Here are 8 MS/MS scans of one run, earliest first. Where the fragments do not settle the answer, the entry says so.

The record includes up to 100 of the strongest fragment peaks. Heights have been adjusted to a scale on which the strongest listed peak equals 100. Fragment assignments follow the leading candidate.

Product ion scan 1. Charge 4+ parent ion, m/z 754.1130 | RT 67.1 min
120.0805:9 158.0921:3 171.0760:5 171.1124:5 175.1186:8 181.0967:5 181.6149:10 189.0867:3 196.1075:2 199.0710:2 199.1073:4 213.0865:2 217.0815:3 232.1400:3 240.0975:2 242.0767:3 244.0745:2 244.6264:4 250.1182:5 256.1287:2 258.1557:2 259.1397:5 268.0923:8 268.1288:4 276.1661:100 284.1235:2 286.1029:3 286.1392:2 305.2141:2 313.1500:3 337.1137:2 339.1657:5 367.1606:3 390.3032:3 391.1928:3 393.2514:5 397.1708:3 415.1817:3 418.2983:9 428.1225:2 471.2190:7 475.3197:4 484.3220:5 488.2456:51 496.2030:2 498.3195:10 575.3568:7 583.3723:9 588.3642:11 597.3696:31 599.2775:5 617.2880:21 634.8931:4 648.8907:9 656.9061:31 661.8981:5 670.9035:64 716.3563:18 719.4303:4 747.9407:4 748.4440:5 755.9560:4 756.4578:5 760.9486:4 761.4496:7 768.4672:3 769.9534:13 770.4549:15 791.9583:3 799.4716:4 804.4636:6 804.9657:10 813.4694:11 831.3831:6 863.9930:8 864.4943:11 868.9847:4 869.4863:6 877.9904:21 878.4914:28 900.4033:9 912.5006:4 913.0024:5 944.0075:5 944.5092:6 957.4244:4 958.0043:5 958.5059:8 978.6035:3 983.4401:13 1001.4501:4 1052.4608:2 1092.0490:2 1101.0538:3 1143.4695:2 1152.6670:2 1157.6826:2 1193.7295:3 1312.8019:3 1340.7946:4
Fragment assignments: 175.1186 [y1 +R] | 276.1661 [y2 +T] | 391.1928 [y3 +D] | 488.2456 [y4 +P] | 244.6264 [y4++] | 617.2880 [y5 +E] | 716.3563 [y6 +V] | 831.3831 [y7 +D] | 418.2983 [b1 +(tmtpro)-L] | 475.3197 [b2 +G] | 393.2514 [b5++ +PGR] | 498.3195 [b7++ +PL] | 1193.7295 [b9 +PT] | 597.3696 [b9++] | 1340.7946 [b10 +F] | 670.9035 [b10++] | 719.4303 [b11++ +P] | 769.9534 [b12++ +T] | 813.4694 [b13++ +S] | 877.9904 [b14++ +E] | 958.0043 [b15++ +C(cam)] | 158.0921 [y1-NH3] | 258.1557 [y2-H2O] | 259.1397 [y2-NH3] | 471.2190 [y4-NH3] | 599.2775 [y5-H2O] | 900.4033 [y8-H3PO4] | 1001.4501 [y9-H3PO4] | 768.4672 [b5-NH3] | 978.6035 [b7-NH3] | 588.3642 [b9-H2O++] | 661.8981 [b10-H2O++] | 760.9486 [b12-H2O++] | 804.4636 [b13-H2O++] | 868.9847 [b14-H2O++] | 390.3032 [a1] | 1312.8019 [a10] | 171.0760 [internal-TS-H2O] | 171.1124 [internal-PT-CO] | 181.0967 [internal-PT-H2O] | 189.0867 [internal-TS] | 199.0710 [internal-SE-H2O] | 199.1073 [internal-PT] | 213.0865 [internal-PD] | 217.0815 [internal-SE] | 268.1288 [internal-PTS-H2O] | 286.1392 [internal-PTS] | 415.1817 [internal-PTSE] | 120.0805 [Imm-F] | 305.2141 [whole tag] | 761.4496 [b12-H2O++ 13C] | 770.4549 [b12++ 13C] | 804.9657 [b13-H2O++ 13C] | 869.4863 [b14-H2O++ 13C] | 878.4914 [b14++ 13C] | 958.5059 [b15++ 13C]
Best match: (tmtpro)-LGPGRPLPTFPTSEC(cam)TS(ph)DVEPDTR
Reliability: 0.90
Not ruled out: (tmtpro)-LGPGRPLPTFPTSEC(cam)T(ph)SDVEPDTR, probability 0.05
The fragments leave the site open.
Modified residues: a TMTpro tag on the N-terminus, carbamidomethylation on C15 and phosphorylation on S17
Molecular formula: C120[13C]7H203N32[15N]2O46PS
Precursor mass error: +0.1 ppm
Matched intensity: 73%
Backbone bonds with an ion: 18 of 23
Protein: ATP-dependent RNA helicase DDX54 (DDX54, Q8TDD1)
Position in protein: 59-82

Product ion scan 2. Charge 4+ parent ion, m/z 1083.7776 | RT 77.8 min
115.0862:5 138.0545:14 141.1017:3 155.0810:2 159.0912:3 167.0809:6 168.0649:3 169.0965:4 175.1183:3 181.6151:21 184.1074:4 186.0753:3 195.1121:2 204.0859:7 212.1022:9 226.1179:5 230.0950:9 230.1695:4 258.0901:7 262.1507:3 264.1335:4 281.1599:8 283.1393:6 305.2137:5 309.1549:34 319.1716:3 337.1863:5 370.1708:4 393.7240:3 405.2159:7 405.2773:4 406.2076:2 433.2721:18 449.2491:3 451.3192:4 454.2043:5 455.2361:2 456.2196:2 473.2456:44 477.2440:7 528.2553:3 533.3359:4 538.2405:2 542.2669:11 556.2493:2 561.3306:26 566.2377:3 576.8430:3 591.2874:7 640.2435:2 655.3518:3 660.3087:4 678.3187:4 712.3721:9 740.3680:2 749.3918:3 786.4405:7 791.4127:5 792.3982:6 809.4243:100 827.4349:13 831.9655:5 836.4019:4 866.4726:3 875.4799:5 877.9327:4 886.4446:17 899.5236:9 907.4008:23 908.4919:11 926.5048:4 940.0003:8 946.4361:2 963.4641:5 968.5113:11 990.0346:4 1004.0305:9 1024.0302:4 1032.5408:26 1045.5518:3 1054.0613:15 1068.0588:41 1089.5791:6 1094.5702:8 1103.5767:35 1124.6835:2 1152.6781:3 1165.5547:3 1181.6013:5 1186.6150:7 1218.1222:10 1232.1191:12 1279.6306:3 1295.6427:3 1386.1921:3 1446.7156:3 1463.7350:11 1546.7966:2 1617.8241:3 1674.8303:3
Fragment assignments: 175.1183 [y1 +R] | 262.1507 [y2 +S] | 319.1716 [y3 +G] | 473.2456 [y5 +PG] | 640.2435 [y6 +S(ph)] | 907.4008 [y9 +PGL] | 454.2043 [y9++] | 433.2721 [b1 +(tmtpro)-Q] | 561.3306 [b2 +Q] | 786.4405 [b4 +PQ] | 899.5236 [b5 +L] | 1152.6781 [b7 +PR] | 576.8430 [b7++] | 831.9655 [b13++] | 875.4799 [b14++ +S] | 940.0003 [b15++ +E] | 968.5113 [b16++ +G] | 1004.0305 [b17++ +A] | 1032.5408 [b18++ +G] | 1068.0588 [b19++ +A] | 1103.5767 [b20++ +A] | 1232.1191 [b22++ +PC(cam)] | 1386.1921 [b25++ +PPN] | 455.2361 [y5-H2O] | 456.2196 [y5-NH3] | 542.2669 [y6-H3PO4] | 655.3518 [y7-H3PO4] | 712.3721 [y8-H3PO4] | 809.4243 [y9-H3PO4] | 405.2159 [y9-H3PO4++] | 908.4919 [y10-H3PO4] | 1094.5702 [y11-H3PO4] | 1181.6013 [y12-H3PO4] | 1295.6427 [y13-H3PO4] | 1463.7350 [y15-H3PO4] | 1674.8303 [y17-H3PO4] | 886.4446 [y18-H3PO4++] | 866.4726 [b14-H2O++] | 1024.0302 [b18-NH3++] | 405.2773 [a1] | 533.3359 [a2] | 1124.6835 [a7] | 141.1017 [internal-AP-CO] | 155.0810 [internal-PG] | 169.0965 [internal-AP] | 184.1074 [internal-PN-CO] | 195.1121 [internal-PP] | 212.1022 [internal-PN] | 226.1179 [internal-QP] | 230.0950 [internal-PC(cam)-CO] | 258.0901 [internal-PC(cam)] | 283.1393 [internal-NPA] | 309.1549 [internal-PPN] | 370.1708 [internal-PANS] | 406.2076 [internal-PPNP] | 477.2440 [internal-PPNPA] | 556.2493 [internal-PANSW] | 566.2377 [internal-PC(cam)PPN] | 591.2874 [internal-PPNPAN] | 159.0912 [Imm-W] | 305.2137 [whole tag]
Best match: (tmtpro)-QQPQLPRPPTTGGSEGAGAAPC(cam)PPNPANSWVPGLS(ph)PGGSR
Reliability: 0.99
Modified residues: a TMTpro tag on the N-terminus, carbamidomethylation on C22 and phosphorylation on S35
Molecular formula: C177[13C]7H289N54[15N]2O61PS
Precursor mass error: -1.3 ppm
Matched intensity: 75%
Backbone bonds with an ion: 21 of 39
Protein: NHS-like protein 3 (NHSL3, Q9P206)
Position in protein: 470-509

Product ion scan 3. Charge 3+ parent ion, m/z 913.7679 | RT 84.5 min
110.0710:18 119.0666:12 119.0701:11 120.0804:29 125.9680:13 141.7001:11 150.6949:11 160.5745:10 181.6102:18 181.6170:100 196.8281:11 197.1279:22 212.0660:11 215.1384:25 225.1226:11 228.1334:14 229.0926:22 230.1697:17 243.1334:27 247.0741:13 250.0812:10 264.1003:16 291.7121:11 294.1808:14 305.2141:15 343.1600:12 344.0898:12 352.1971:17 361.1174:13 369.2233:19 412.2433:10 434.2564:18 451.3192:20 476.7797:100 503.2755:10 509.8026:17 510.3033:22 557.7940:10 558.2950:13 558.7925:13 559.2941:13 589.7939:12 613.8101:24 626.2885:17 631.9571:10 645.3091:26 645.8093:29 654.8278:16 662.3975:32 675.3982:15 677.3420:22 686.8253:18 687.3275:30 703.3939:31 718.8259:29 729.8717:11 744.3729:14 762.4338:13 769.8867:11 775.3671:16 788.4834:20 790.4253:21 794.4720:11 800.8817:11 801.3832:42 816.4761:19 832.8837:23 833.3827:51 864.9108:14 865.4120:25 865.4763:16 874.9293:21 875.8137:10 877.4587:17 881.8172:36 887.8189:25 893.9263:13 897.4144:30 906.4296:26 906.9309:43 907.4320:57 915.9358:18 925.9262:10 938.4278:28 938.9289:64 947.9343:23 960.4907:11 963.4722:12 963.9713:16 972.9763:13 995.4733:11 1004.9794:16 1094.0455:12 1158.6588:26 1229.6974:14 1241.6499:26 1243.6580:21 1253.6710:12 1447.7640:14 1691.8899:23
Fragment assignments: 264.1003 [y2 +NM] | 434.2564 [b1 +(tmtpro)-E] | 677.3420 [b3 +EN] | 790.4253 [b4 +L] | 877.4587 [b5 +S] | 645.3091 [b8++ +M(ox)HQ] | 718.8259 [b9++ +M(ox)] | 775.3671 [b10++ +L] | 832.8837 [b11++ +D] | 247.0741 [y2-NH3] | 361.1174 [y3-NH3] | 960.4907 [b6-CH4SO] | 938.4278 [b13-H2O++] | 938.9289 [b13-NH3++] | 762.4338 [a4] | 110.0710 [Imm-H] | 305.2141 [whole tag] | 645.8093 [b8++ 13C]
Best match: (tmtpro)-EENLSM(ox)HQM(ox)LDQTLLELNNM
Reliability: 0.90
Modified residues: a TMTpro tag on the N-terminus, oxidation on M6 and oxidation on M9
Molecular formula: C107[13C]7H188N28[15N]2O41S3
Precursor mass error: -2.5 ppm
Matched intensity: 19%
Backbone bonds with an ion: 9 of 19

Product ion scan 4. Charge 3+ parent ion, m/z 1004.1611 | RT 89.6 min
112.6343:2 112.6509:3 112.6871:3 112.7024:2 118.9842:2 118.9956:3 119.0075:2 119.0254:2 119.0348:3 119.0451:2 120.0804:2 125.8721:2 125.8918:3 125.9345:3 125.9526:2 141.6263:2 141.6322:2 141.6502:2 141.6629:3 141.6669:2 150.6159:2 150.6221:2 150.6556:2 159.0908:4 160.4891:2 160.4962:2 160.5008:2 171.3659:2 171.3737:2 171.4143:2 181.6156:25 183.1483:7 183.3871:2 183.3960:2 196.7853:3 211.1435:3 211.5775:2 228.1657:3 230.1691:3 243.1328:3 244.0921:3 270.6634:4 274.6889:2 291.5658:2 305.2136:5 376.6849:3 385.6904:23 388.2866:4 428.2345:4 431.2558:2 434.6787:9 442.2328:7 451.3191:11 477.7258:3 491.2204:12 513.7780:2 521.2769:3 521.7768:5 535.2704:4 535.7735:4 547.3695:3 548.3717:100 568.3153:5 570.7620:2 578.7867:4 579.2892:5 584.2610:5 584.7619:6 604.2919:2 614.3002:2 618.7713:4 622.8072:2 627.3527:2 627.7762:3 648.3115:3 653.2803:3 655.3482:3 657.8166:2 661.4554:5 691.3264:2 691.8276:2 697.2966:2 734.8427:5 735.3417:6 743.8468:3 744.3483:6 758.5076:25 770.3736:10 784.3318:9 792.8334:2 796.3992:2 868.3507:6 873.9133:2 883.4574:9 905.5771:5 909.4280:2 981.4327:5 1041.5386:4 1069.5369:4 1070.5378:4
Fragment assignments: 451.3191 [y1 +K(tmtpro)] | 548.3717 [y2 +P] | 274.6889 [y2++] | 661.4554 [y3 +L] | 758.5076 [y4 +P] | 905.5771 [y5 +F] | 868.3507 [b5] | 434.6787 [b5++] | 981.4327 [b6 +L] | 491.2204 [b6++] | 584.2610 [b7++ +W] | 627.7762 [b8++ +S] | 431.2558 [b2-H3PO4] | 568.3153 [b3-H3PO4] | 655.3482 [b4-H3PO4] | 770.3736 [b5-H3PO4] | 385.6904 [b5-H3PO4++] | 883.4574 [b6-H3PO4] | 442.2328 [b6-H3PO4++] | 1069.5369 [b7-H3PO4] | 535.2704 [b7-H3PO4++] | 578.7867 [b8-H3PO4++] | 618.7713 [b8-H2O++] | 792.8334 [b12-H2O++] | 873.9133 [b14-H3PO4++] | 183.1483 [internal-PL-CO] | 211.1435 [internal-PL] | 243.1328 [internal-LE] | 120.0804 [Imm-F] | 159.0908 [Imm-W] | 305.2136 [whole tag] | 535.7735 [b7-H3PO4++ 13C] | 579.2892 [b8-H3PO4++ 13C] | 584.7619 [b7++ 13C] | 1070.5378 [b7-H3PO4 13C]
Best match: (tmtpro)-GS(ph)HSDLWSSSSSLESSSFPLPK(tmtpro)
Reliability: 0.80
Not ruled out: (tmtpro)-GSHS(ph)DLWSSSSSLESSSFPLPK(tmtpro), probability 0.20
The fragments leave the site open.
Protein: Protein KIBRA (WWC1, Q8IX03)
Position in protein: 254-275

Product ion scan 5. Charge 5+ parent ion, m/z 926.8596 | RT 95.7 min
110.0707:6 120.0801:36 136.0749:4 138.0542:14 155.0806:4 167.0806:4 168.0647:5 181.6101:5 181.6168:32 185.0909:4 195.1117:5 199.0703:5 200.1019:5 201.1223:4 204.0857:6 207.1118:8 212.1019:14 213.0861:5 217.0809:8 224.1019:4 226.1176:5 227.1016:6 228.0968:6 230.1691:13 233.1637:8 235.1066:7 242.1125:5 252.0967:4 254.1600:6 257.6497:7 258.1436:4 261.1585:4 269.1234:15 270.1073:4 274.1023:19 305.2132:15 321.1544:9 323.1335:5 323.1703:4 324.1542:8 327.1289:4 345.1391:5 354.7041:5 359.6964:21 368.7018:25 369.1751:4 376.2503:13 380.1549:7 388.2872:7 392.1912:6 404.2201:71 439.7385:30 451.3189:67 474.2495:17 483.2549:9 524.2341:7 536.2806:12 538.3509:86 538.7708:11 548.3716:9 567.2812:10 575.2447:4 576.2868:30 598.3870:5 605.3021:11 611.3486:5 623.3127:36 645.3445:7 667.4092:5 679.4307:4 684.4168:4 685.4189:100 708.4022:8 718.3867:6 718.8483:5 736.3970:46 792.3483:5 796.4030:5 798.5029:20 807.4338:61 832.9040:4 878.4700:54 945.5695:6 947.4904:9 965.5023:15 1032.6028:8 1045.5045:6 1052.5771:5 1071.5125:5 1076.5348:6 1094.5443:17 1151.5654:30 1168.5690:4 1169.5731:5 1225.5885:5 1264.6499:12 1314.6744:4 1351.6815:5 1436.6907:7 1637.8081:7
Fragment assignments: 451.3189 [y1 +K(tmtpro)] | 538.3509 [y2 +S] | 685.4189 [y3 +F] | 798.5029 [y4 +I] | 945.5695 [y5 +F] | 1032.6028 [y6 +S] | 376.2503 [b1 +(tmtpro)-A] | 536.2806 [b2 +C(cam)] | 623.3127 [b3 +S] | 736.3970 [b4 +L] | 807.4338 [b5 +A] | 878.4700 [b6 +A] | 965.5023 [b7 +S] | 1094.5443 [b8 +E] | 1151.5654 [b9 +G] | 1264.6499 [b10 +L] | 1351.6815 [b11 +S] | 1637.8081 [b14 +SAQ] | 667.4092 [y3-H2O] | 1052.5771 [y17-H3PO4++] | 605.3021 [b3-H2O] | 718.3867 [b4-H2O] | 947.4904 [b7-H2O] | 1076.5348 [b8-H2O] | 708.4022 [a4] | 155.0806 [internal-GP] | 195.1117 [internal-PP] | 199.0703 [internal-SE-H2O] | 200.1019 [internal-AQ] | 201.1223 [internal-SL] | 207.1118 [internal-SF-CO] | 212.1019 [internal-PN] | 217.0809 [internal-SE] | 226.1176 [internal-QP] | 227.1016 [internal-PE] | 233.1637 [internal-FI-CO] | 235.1066 [internal-SF] | 254.1600 [internal-PR] | 258.1436 [internal-GLS] | 261.1585 [internal-FI] | 269.1234 [internal-PNG] | 274.1023 [internal-SEG] | 323.1703 [internal-PPQ] | 324.1542 [internal-PPE] | 345.1391 [internal-ASEG] | 524.2341 [internal-PPEAE] | 120.0801 [Imm-F] | 305.2132 [whole tag]
Best match: (tmtpro)-AC(cam)SLAASEGLSSAQPNGPPEAEPRPPQS(ph)PASTASFIFSK(tmtpro)
Reliability: 0.55
Not ruled out: (tmtpro)-AC(cam)SLAASEGLSSAQPNGPPEAEPRPPQSPAS(ph)TASFIFSK(tmtpro), probability 0.25; (tmtpro)-AC(cam)SLAASEGLSSAQPNGPPEAEPRPPQSPAST(ph)ASFIFSK(tmtpro), probability 0.15
The fragments leave the site open.
Protein: NHS-like protein 3 (NHSL3, Q9P206)
Position in protein: 879-917

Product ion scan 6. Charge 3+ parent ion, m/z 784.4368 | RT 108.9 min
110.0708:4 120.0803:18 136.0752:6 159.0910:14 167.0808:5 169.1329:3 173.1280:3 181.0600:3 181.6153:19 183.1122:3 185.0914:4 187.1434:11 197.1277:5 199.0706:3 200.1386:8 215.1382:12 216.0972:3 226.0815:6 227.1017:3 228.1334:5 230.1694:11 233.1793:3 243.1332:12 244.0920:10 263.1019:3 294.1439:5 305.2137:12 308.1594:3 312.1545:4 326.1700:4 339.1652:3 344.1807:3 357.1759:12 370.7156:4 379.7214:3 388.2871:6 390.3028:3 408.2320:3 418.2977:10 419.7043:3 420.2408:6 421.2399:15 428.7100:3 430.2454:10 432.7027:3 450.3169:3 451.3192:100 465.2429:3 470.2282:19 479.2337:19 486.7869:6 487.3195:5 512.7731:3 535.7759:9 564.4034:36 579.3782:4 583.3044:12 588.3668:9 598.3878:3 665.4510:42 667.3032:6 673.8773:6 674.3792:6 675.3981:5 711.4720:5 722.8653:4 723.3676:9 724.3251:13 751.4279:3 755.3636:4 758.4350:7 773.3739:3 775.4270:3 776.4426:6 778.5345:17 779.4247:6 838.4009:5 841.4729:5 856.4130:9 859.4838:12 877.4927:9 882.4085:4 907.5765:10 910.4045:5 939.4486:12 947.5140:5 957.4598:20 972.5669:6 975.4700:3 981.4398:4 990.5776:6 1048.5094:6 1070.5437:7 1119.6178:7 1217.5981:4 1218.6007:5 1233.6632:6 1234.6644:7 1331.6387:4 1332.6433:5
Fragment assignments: 451.3192 [y1 +K(tmtpro)] | 564.4034 [y2 +I] | 665.4510 [y3 +T] | 778.5345 [y4 +I] | 907.5765 [y5 +E] | 418.2977 [b1 +(tmtpro)-L] | 773.3739 [b4 +S(ph)TS] | 975.4700 [b6 +TT] | 1217.5981 [b8 +IE] | 1331.6387 [b9 +N] | 487.3195 [b2-H3PO4] | 588.3668 [b3-H3PO4] | 675.3981 [b4-H3PO4] | 755.3636 [b4-H2O] | 776.4426 [b5-H3PO4] | 856.4130 [b5-H2O] | 877.4927 [b6-H3PO4] | 957.4598 [b6-H2O] | 990.5776 [b7-H3PO4] | 1070.5437 [b7-H2O] | 1119.6178 [b8-H3PO4] | 1233.6632 [b9-H3PO4] | 390.3028 [a1] | 326.1700 [internal-TIE-H2O] | 339.1652 [internal-IEN-H2O] | 344.1807 [internal-TIE] | 357.1759 [internal-IEN] | 305.2137 [whole tag] | 1218.6007 [b8 13C] | 1234.6644 [b9-H3PO4 13C] | 1332.6433 [b9 13C]
Best match: (tmtpro)-LS(ph)TSTTIENIEITIK(tmtpro)
Reliability: 0.85
Not ruled out: (tmtpro)-LST(ph)STTIENIEITIK(tmtpro), probability 0.10
The fragments leave the site open.
Modified residues: a TMTpro tag on the N-terminus, phosphorylation on S2 and a TMTpro tag on K15
Molecular formula: C88[13C]14H178N19[15N]4O36P
Precursor mass error: -0.3 ppm
Matched intensity: 45%
Backbone bonds with an ion: 10 of 14
Protein: Gamma-adducin (ADD3, Q9UEY8)
Position in protein: 649-663

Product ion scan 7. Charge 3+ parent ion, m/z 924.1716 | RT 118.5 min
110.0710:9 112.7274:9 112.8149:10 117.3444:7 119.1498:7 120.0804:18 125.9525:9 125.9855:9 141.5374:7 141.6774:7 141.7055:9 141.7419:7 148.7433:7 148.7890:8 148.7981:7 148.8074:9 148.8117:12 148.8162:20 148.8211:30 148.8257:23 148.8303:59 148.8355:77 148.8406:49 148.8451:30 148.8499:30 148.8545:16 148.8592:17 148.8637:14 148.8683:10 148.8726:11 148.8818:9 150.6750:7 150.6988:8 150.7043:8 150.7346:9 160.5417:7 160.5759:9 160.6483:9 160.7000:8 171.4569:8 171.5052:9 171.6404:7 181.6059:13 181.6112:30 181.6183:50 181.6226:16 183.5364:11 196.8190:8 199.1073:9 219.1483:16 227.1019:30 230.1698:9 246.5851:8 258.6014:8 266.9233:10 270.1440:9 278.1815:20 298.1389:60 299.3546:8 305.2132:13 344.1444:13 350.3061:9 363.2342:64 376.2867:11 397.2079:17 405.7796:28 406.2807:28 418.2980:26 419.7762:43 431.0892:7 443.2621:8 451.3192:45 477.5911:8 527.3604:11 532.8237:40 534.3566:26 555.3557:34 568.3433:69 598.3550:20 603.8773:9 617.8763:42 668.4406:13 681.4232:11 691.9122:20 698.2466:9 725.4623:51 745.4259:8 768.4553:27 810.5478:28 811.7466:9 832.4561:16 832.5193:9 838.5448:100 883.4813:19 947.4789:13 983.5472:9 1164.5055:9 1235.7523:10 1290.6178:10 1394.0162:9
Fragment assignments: 451.3192 [y1 +K(tmtpro)] | 598.3550 [y2 +M(ox)] | 745.4259 [y3 +F] | 832.4561 [y4 +S] | 947.4789 [y5 +D] | 1290.6178 [y8 +EDV] | 418.2980 [b1 +(tmtpro)-L] | 555.3557 [b2 +H] | 278.1815 [b2++] | 668.4406 [b3 +L] | 725.4623 [b4 +G] | 363.2342 [b4++] | 838.5448 [b5 +I] | 419.7762 [b5++] | 532.8237 [b7++ +PE] | 568.3433 [b8++ +A] | 617.8763 [b9++ +V] | 534.3566 [y2-CH4SO] | 681.4232 [y3-CH4SO] | 768.4553 [y4-CH4SO] | 883.4813 [y5-CH4SO] | 527.3604 [a2] | 810.5478 [a5] | 298.1389 [internal-PEA] | 344.1444 [internal-VED] | 397.2079 [internal-GIPE] | 110.0710 [Imm-H] | 120.0804 [Imm-F] | 305.2132 [whole tag]
Best match: (tmtpro)-LHLGIPEAVFVEDVDSFM(ox)K(tmtpro)
Reliability: 0.99
Modified residues: a TMTpro tag on the N-terminus, oxidation on M18 and a TMTpro tag on K19
Molecular formula: C115[13C]14H202N24[15N]4O36S
Precursor mass error: +0.8 ppm
Matched intensity: 46%
Backbone bonds with an ion: 14 of 18
Protein: Prefoldin subunit 3 (VBP1, P61758)
Position in protein: 21-39

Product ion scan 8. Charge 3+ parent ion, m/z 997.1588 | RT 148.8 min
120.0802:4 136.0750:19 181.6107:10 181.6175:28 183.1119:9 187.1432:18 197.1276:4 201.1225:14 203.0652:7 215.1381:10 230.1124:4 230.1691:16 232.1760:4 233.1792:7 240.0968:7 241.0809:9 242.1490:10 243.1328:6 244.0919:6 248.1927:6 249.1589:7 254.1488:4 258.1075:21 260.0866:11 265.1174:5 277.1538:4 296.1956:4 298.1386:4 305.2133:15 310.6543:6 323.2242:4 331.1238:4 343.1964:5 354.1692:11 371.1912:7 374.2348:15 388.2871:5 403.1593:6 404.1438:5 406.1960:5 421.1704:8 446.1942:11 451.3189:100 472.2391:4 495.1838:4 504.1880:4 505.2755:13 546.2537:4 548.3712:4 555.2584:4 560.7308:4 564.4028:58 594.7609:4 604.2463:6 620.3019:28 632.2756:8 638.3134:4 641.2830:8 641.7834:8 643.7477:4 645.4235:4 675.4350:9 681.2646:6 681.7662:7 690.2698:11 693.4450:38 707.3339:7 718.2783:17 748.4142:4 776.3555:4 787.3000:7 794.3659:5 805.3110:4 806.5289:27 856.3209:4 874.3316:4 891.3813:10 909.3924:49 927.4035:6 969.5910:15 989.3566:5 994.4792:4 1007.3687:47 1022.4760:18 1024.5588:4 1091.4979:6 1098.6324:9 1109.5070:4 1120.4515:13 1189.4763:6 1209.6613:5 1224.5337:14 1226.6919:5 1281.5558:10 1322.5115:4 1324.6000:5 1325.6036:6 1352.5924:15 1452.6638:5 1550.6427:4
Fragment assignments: 451.3189 [y1 +K(tmtpro)] | 564.4028 [y2 +L] | 693.4450 [y3 +E] | 806.5289 [y4 +L] | 969.5910 [y5 +Y] | 1098.6324 [y6 +E] | 1226.6919 [y7 +Q] | 718.2783 [b3 +(tmtpro)-S(ph)MD] | 805.3110 [b4 +S] | 1007.3687 [b6 +SD] | 1120.4515 [b7 +L] | 1322.5115 [b9 +SD] | 675.4350 [y3-H2O] | 1209.6613 [y7-NH3] | 505.2755 [b2-H3PO4] | 620.3019 [b3-H3PO4] | 707.3339 [b4-H3PO4] | 787.3000 [b4-H2O] | 794.3659 [b5-H3PO4] | 874.3316 [b5-H2O] | 909.3924 [b6-H3PO4] | 989.3566 [b6-H2O] | 1022.4760 [b7-H3PO4] | 1109.5070 [b8-H3PO4] | 1189.4763 [b8-H2O] | 1224.5337 [b9-H3PO4] | 1281.5558 [b10-H3PO4] | 1352.5924 [b11-H3PO4] | 183.1119 [internal-LS-H2O] | 187.1432 [internal-TL-CO] | 197.1276 [internal-TL-H2O] | 201.1225 [internal-LS] | 203.0652 [internal-DS] | 215.1381 [internal-TL] | 230.1124 [internal-QE-CO] | 240.0968 [internal-QE-H2O] | 242.1490 [internal-LQ] | 243.1328 [internal-LE] | 244.0919 [internal-DGA] | 249.1589 [internal-YL-CO] | 258.1075 [internal-QE] | 260.0866 [internal-SDG] | 277.1538 [internal-YL] | 331.1238 [internal-SDGA] | 343.1964 [internal-TLQ] | 371.1912 [internal-LQE] | 403.1593 [internal-QEY-H2O] | 406.1960 [internal-EYL] | 421.1704 [internal-QEY] | 472.2391 [internal-TLQE] | 136.0750 [Imm-Y] | 305.2133 [whole tag]
Best match: (tmtpro)-S(ph)MDSSDLSDGAVTLQEYLELK(tmtpro)
Reliability: 0.99
Modified residues: a TMTpro tag on the N-terminus, phosphorylation on S1 and a TMTpro tag on K21
Molecular formula: C113[13C]14H208N25[15N]4O48PS
Precursor mass error: +0.3 ppm
Matched intensity: 71%
Backbone bonds with an ion: 12 of 20
Protein: ARF GTPase-activating protein GIT1 (GIT1, Q9Y2X7)
Position in protein: 410-430

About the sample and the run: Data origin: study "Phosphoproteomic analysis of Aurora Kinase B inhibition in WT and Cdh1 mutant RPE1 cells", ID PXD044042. Organism of origin: Homo sapiens. Experimental condition: strain: RPE1; material: cells; tmt mix: wild type and Cdh1 mutant, barasertib and untreated. The peptides result from digestion with trypsin. Which instrument and fragmentation? Orbitrap Eclipse and HCD.